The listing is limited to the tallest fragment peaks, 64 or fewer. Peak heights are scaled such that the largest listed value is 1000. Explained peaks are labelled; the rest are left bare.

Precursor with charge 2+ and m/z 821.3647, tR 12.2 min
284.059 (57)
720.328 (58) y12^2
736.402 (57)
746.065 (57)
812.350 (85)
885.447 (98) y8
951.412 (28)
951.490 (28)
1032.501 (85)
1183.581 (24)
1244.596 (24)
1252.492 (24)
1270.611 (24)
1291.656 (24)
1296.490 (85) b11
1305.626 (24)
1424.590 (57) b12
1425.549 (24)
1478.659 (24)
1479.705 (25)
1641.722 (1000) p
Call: AMEDYFHGDTEKAK (strong)
Modified residues: none
Calculated monoisotopic mass: 1640.7141 Da
Precursor error: +0.5 ppm
Bonds covered: 4 of 13
Measured neutral mass: 1640.715 Da

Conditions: Conditions of this sample: organism: Schwanniomyces etchellsii; strain: CECT 11406; material: yeast cells. The peptides result from digestion with trypsin. Mass spectrometer used: TripleTOF 6600+.